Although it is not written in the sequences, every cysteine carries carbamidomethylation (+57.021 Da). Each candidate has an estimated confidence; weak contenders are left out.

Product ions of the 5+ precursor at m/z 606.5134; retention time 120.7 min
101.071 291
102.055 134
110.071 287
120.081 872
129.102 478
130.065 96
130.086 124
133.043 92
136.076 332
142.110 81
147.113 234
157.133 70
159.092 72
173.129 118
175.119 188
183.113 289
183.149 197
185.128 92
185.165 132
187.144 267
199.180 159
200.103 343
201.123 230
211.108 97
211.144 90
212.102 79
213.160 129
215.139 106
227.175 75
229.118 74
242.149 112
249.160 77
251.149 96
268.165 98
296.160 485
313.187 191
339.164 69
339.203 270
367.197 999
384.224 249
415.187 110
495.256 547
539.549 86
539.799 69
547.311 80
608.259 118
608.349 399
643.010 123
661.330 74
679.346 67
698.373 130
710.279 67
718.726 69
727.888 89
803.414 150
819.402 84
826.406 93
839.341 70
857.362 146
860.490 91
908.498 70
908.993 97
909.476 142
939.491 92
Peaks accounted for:
147.113	y1
547.311	y5
860.490	y8
727.888	y13(2+)
908.498	y16(2+)
718.726	y19(3+)
229.118	b2
129.102	y1-18
130.086	y1-17
211.108	b2-18
339.164	b3-18
710.279	b6-18
857.362	b7-18
102.055	a1
201.123	a2
339.203	internal PLQ
101.071	immonium Q
110.071	immonium H
120.081	immonium F
133.043	immonium C(cam)
908.993	y16(2+) iso1
Leading candidate: EVQM(+15.99)HSFPLQFTLHCALLANKTDLAK
Estimated probability: 90%
Not ruled out: none
Theoretical neutral mass: 3027.5310 Da
Precursor mass error: -0.1 ppm
Explained intensity: 34%
Cleavages seen: 7 of 25
From protein: Leucine-rich PPR motif-containing protein, mitochondrial (LRPPRC, P42704)
Taxon: Homo sapiens
Neutral mass: 3027.531 Da
Order not shown by the fragments: E1-V2, Q3-F7, P8-Q10, F11-L13, H14-L18, A19-K21, T22-A25

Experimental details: Derived from Homo sapiens. Recorded for this sample: strain: primary erythroid progenitor (CFU-E) cells; material: whole cell lysate; clinical group: healthy donor; treatment: unstimulated, growth factor deprived; method: label-free LC-MS/MS, Q Exactive. The peptides result from digestion with trypsin. The experiment used HCD for fragmentation.